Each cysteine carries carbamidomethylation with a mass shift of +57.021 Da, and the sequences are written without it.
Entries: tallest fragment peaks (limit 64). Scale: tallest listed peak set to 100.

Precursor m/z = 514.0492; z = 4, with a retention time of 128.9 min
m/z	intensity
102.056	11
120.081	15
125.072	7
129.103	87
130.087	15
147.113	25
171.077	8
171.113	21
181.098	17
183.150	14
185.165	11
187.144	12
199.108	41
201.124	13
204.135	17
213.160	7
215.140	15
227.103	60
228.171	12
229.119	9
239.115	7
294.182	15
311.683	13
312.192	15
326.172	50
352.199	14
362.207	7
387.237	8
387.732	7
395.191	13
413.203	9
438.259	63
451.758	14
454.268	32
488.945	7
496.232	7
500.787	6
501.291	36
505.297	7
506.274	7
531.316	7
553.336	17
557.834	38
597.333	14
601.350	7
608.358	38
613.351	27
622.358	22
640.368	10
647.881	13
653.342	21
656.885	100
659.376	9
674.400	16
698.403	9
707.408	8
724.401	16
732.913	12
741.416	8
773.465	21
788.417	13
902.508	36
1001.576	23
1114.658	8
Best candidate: KVPQ[+0.9840]VSTPTLVEVSRNLGK, probability 99%
Elemental formula: C90H157N25O29; Intensity explained: 80%; Source protein: Albumin (ALB, P02768); Residues: 438-456; Observed mass: 2052.168 Da; Residues whose order the peaks leave open: K1-V2, P3-Q4, R15-L17
Peak identities:
y12++ 656.885
y1-H2O 129.103
y12+++ 438.259
int PQ[+0.9840] 227.103
int VPQ[+0.9840] 326.172
int TP 199.108
y11++ 608.358
y10++ 557.834
y8 902.508
y9++ 501.291
b4 454.268
y1 147.113
y9 1001.576
b6-H2O 622.358
y7 773.465
int LG 171.113
y2 204.135
int TP-H2O 181.098
b5 553.336
y6 674.400
y1-NH3 130.087
y5++ 294.182
int TL 215.140
int PTL 312.192
y8++ 451.758
y12-H2O++ 647.881
int Q[+0.9840]V-CO 201.124
b6-H2O++ 311.683
b2 228.171
int TL-CO 187.144
immonium E 102.056
int LV-CO 185.165
b6 640.368
int PQ[+0.9840]VS 413.203
int Q[+0.9840]V 229.119
y13-H2O++ 698.403
b7 741.416
y7++ 387.237
y10 1114.658
y13++ 707.408
int LV 213.160
b7-H2O++ 362.207

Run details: Taxonomy: Homo sapiens. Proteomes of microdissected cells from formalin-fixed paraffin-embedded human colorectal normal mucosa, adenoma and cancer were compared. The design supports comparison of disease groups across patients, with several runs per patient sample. Recorded for this sample: material: colorectal tissue, microdissected cells (FFPE); clinical group: cancer. Protease used: trypsin. Fragmentation was carried out by HCD.